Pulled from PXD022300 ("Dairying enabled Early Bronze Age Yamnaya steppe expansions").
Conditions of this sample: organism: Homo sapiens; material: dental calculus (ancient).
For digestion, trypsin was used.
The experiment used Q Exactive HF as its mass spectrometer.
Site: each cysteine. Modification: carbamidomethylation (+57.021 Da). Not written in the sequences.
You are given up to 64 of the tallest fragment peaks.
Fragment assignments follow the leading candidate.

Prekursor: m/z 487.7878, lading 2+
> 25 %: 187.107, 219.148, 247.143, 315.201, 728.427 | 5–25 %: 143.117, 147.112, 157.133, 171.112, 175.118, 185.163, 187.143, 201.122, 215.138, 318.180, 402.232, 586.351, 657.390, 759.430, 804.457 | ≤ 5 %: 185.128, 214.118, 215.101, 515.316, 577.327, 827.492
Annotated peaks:
147.112,y1
315.201,y3
402.232,y4
515.316,y5
586.351,y6
657.390,y7
728.427,y8
827.492,y9
247.143,b2
318.180,b3
201.122,y2-NH3
219.148,a2
143.117,int. VA-CO
157.133,int. AL-CO
171.112,int. VA
185.128,int. AL
214.118,int. AAA
Matches: {"FVAAALSPAK": 0.99}
PTMs: none
Molecular formula: C46H75N11O12
Calculated mass: 973.5597 Da
Mass error: +1.4 ppm
Matched intensity: 83%
Cleavages seen: 8 of 9
Measured neutral mass: 973.561 Da